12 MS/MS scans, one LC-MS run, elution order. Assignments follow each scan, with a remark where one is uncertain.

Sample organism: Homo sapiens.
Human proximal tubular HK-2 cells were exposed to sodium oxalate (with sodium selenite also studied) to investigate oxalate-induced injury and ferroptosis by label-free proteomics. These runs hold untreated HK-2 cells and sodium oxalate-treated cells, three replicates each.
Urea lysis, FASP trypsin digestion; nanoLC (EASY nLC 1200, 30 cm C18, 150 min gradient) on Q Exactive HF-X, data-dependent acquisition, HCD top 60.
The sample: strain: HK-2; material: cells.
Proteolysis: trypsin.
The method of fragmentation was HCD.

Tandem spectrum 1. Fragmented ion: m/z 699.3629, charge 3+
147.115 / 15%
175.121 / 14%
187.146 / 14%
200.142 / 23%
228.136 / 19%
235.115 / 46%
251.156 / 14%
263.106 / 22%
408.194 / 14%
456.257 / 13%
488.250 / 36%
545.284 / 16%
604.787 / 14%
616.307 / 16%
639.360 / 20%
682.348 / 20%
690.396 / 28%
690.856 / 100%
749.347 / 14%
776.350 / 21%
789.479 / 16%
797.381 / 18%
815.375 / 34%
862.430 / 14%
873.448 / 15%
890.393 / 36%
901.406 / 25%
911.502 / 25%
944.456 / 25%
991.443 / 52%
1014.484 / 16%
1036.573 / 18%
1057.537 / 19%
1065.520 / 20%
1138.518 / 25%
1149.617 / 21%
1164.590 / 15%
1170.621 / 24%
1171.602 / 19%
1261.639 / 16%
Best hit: C[Carbamidomethyl]DLHAVNIHGDSPLHIAAR (prob. 60%)
Annotation: y10 at 1036.573; y1 at 175.121

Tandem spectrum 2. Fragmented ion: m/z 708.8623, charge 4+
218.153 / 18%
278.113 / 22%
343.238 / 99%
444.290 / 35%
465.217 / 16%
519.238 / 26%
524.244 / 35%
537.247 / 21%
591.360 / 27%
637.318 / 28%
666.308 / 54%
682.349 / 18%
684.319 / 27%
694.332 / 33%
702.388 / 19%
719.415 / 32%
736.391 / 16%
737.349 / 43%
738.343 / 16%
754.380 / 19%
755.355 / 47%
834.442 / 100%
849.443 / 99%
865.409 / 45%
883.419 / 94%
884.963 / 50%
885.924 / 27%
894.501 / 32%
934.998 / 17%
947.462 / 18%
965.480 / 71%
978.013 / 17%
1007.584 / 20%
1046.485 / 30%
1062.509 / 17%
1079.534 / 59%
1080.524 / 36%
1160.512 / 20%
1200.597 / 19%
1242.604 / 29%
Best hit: GGHSGQLGPSSVAPSFRPEDELEHLTK (prob. 60%)
Annotation: y14++ at 849.443; y3-H2O at 343.238; y15++ at 884.963; b12-NH3++ at 524.244; b8 at 694.332; b12-H2O at 1046.485; y17++ at 978.013

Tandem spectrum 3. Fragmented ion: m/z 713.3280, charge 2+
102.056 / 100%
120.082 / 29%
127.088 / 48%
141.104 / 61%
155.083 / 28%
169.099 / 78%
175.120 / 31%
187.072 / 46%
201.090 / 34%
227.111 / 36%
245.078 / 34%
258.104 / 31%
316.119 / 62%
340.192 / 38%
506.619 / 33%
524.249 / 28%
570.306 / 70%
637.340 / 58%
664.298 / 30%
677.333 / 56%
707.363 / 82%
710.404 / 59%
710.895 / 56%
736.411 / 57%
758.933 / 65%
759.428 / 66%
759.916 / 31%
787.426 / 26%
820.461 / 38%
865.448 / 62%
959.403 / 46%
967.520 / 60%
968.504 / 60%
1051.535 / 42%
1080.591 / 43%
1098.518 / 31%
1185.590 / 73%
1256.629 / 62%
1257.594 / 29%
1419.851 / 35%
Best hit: DDGSWEVIEGYR (prob. 90%)
Annotation: immonium E at 102.056; y7 at 865.448; y5 at 637.340; y6 at 736.411; y8 at 1051.535; y1 at 175.120; y4 at 524.249
Probably mixed in: IGEEQSAEDAEDGPPELLFIHGGHTAK, charge 4, m/z 712.60; its peaks: y6 at 570.306; y7 at 707.363; b9 at 959.403; y9 at 967.520

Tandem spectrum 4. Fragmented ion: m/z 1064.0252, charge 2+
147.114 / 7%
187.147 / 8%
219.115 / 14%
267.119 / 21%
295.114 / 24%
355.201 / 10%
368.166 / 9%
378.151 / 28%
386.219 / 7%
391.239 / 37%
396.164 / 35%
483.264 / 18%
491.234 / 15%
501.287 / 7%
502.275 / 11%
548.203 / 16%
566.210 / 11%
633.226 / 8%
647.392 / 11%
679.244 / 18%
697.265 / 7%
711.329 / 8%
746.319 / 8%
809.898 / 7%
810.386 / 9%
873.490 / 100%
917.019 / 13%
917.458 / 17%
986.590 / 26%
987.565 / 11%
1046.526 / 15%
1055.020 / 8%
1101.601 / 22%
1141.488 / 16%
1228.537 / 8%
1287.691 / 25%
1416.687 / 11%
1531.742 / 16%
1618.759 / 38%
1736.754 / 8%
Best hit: YMTISDEWDIPEKQPFK (prob. 99%)
Protein match: Eukaryotic translation initiation factor 3 subunit B (EIF3B, P55884)
Protein's organism: Homo sapiens
Annotation: y7 at 873.490; y13 at 1618.759; y3 at 391.239; b3 at 396.164; b3-H2O at 378.151; y8 at 986.590; y10 at 1287.691; b2 at 295.114; y9 at 1101.601; a2 at 267.119; internal PEKQ at 483.264; y12 at 1531.742; b4-H2O at 491.234; y5 at 647.392; y4-NH3 at 502.275; internal PEK at 355.201; a3 at 368.166; precursor-H2O++ at 1055.020; y13++ at 809.898; y4-H2O at 501.287; y1 at 147.114

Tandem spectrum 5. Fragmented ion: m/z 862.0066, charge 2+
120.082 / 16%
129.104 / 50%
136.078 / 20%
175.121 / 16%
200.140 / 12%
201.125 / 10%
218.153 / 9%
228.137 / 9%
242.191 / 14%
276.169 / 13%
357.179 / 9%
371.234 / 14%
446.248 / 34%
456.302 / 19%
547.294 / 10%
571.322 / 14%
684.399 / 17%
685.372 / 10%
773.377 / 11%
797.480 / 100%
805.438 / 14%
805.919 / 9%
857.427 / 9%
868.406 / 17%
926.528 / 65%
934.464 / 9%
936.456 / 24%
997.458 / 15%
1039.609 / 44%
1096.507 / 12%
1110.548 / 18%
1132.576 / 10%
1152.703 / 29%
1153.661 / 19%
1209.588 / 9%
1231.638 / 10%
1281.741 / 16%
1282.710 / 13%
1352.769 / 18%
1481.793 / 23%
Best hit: LKEAELLEPLMPAIR (prob. 99%)
Protein match: Coatomer subunit beta (COPB1, P53618)
Protein's organism: Homo sapiens
Annotation: b7 at 797.480; b8 at 926.528; y9 at 1039.609; y10 at 1152.703; y13 at 1481.793; y4 at 456.302; y12 at 1352.769; b6 at 684.399; y11 at 1281.741; y1 at 175.121; b2 at 242.191; b5 at 571.322; b3 at 371.234

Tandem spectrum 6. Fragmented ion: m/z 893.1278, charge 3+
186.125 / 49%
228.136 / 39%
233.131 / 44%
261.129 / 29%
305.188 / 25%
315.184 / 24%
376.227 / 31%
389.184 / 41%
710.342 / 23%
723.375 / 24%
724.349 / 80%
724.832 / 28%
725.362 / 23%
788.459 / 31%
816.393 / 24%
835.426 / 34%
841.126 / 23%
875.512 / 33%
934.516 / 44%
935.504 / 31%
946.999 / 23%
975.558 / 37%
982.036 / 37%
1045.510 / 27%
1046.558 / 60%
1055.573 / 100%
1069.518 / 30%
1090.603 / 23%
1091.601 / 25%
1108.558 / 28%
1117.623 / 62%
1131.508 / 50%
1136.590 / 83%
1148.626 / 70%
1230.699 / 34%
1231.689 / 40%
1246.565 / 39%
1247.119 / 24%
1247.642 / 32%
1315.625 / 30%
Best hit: GKFEELMVC[Carbamidomethyl]SHEIAASTAQLVAASK (prob. 90%)
Protein match: Huntingtin-interacting protein 1 (HIP1, O00291)
Protein's organism: Homo sapiens
Annotation: y12 at 1117.623; b2 at 186.125; y10 at 975.558; y13 at 1230.699; y4 at 376.227; y21++ at 1108.558; b19++ at 1045.510; y3 at 305.188; b3-H2O at 315.184; b14++ at 816.393

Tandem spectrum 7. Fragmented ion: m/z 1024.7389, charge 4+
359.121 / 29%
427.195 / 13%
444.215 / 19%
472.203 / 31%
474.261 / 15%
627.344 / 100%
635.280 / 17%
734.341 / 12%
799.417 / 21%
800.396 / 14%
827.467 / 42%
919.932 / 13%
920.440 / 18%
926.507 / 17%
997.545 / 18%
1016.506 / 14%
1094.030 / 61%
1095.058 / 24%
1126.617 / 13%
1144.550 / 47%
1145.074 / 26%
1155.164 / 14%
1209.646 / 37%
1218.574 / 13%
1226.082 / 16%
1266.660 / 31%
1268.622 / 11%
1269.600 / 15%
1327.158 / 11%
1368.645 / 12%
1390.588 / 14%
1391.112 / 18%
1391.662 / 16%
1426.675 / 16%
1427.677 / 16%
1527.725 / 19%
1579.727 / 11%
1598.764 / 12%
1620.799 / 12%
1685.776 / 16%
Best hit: GDADLYVSASSLHPSFDDYELQSATC[Carbamidomethyl]GPDAVSIPAHFR (prob. 90%)
Protein match: UPF0669 protein C6orf120 (C6orf120, Q7Z4R8)
Protein's organism: Homo sapiens
Annotation: y5 at 627.344; y7 at 827.467; y11 at 1209.646; b5 at 472.203; y12 at 1266.660; b4 at 359.121; y14 at 1527.725; y9 at 997.545; y8 at 926.507; y13 iso1 at 1427.677; y16 at 1685.776; y13 at 1426.675; y15 at 1598.764; b7 at 734.341

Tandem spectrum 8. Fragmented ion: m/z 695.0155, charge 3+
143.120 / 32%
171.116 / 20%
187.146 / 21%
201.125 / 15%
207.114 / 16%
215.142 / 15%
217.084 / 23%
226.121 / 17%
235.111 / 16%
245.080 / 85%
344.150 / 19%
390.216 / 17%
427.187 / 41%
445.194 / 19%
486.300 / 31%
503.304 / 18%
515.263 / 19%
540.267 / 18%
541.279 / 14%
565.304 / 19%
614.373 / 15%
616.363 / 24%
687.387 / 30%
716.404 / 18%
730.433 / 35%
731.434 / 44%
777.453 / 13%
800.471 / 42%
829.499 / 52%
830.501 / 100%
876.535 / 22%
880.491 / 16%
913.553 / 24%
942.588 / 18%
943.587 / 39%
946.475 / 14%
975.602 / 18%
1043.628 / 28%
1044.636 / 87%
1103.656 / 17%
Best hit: FADNTFSGSYITTIGVDFK (prob. 60%)
Annotation: y5 at 565.304; y7++ at 390.216; y8 at 880.491

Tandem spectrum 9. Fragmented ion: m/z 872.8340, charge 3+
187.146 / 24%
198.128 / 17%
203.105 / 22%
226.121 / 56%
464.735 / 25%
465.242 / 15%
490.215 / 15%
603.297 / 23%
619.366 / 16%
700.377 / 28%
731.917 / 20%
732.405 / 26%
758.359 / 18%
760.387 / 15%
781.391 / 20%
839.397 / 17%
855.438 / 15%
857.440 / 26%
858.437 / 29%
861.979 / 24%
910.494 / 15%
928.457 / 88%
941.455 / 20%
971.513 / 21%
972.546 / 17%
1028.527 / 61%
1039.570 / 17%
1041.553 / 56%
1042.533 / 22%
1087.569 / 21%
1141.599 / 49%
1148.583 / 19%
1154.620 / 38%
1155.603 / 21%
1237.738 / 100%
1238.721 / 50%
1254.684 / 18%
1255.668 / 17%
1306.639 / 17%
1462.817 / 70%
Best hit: VHTSTMTVAILPQPTEINLVINPK (prob. 90%)
Protein match: Peptide chain release factor 1-like, mitochondrial (MTRF1L, Q9UGC7)
Protein's organism: Homo sapiens
Annotation: y11 at 1237.738; b9 at 928.457; y13 at 1462.817; b10 at 1041.553; b11 at 1154.620; b8 at 857.440; b9++ at 464.735; y13++ at 731.917; b7 at 758.359; b8-H2O at 839.397; y11++ at 619.366; b17++ at 910.494

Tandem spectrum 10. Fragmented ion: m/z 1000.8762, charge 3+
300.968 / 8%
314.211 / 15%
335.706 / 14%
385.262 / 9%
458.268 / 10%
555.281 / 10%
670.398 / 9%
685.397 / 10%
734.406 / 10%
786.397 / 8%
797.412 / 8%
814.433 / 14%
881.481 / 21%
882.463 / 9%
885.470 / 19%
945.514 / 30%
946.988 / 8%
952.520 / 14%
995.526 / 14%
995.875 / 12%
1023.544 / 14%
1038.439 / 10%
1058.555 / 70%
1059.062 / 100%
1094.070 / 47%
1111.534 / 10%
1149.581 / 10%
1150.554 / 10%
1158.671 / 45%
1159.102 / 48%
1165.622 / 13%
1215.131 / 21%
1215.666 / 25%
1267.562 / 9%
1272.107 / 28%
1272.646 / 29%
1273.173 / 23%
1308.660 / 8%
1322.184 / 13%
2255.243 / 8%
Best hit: KTEVNLEAPEPGVEVIFYLSDREPLR (prob. 90%)
Protein match: Tyrosine-protein kinase JAK1 (JAK1, P23458)
Protein's organism: Homo sapiens
Annotation: y18++ iso1 at 1059.062; y18++ at 1058.555; y19++ at 1094.070; y16++ at 945.514; y21++ at 1215.131; b8 at 885.470; y5++ at 335.706; b7 at 814.433; b5-NH3 at 555.281; b4 at 458.268; y20-H2O++ at 1149.581; b6 at 685.397; y3 at 385.262; y5 at 670.398; b7-NH3 at 797.412; b23++ at 1308.660

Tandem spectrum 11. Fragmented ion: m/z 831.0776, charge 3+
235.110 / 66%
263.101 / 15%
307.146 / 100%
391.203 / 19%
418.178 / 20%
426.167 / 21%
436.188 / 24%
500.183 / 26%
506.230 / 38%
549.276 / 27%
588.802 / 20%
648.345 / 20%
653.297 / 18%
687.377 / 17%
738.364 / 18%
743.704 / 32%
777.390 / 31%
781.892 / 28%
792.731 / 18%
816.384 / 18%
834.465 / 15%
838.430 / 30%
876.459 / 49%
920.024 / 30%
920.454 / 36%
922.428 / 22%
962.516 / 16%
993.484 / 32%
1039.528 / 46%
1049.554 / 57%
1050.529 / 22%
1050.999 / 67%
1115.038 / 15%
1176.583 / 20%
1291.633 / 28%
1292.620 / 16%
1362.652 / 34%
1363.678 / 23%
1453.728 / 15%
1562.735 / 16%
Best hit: DFKDFYLSIADHYVEVLEC[Carbamidomethyl]K (prob. 99%)
Protein match: Cartilage-associated protein (CRTAP, O75718)
Protein's organism: Homo sapiens
Annotation: y2 at 307.146; y17++ at 1050.999; a2 at 235.110; y7 at 876.459; y8 at 1039.528; b4 at 506.230; y11 at 1362.652; y16++ at 993.484; y18+++ at 743.704; y6 at 777.390; y14++ at 838.430; y13++ at 781.892; y10 at 1291.633; y4 at 549.276; y3 at 436.188; b15++ at 922.428; internal DFY at 426.167; y3-H2O at 418.178; y9++ at 588.802; y5 at 648.345; y9 at 1176.583; b3 at 391.203; y12++ at 738.364; y19+++ at 792.731; b5 at 653.297; y13 at 1562.735; b2 at 263.101; y18++ at 1115.038

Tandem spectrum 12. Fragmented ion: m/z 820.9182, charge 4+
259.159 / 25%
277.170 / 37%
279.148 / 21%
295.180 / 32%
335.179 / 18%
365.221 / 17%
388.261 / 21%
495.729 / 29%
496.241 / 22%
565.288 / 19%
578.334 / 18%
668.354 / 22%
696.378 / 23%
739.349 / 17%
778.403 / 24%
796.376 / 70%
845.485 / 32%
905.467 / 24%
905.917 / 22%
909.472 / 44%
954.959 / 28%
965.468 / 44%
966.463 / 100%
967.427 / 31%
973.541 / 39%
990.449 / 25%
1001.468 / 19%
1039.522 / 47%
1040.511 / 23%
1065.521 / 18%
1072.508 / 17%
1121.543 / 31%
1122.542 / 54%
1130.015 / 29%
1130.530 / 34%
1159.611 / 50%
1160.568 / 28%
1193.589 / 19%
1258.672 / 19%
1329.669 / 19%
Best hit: VNPPGIMSILDDVC[Carbamidomethyl]ATMHAVGEGADQTLLQK (prob. 90%)
Protein match: Unconventional myosin-Ie (MYO1E, Q12965)
Protein's organism: Homo sapiens
Annotation: y11 at 1159.611; y18++ at 965.468; b9 at 909.472; y9 at 973.541; y7 at 845.485; y21++ at 1130.015; b8-H2O at 778.403; y3 at 388.261; y12 at 1258.672; b6 at 578.334; y20++ at 1072.508; internal PPGI at 365.221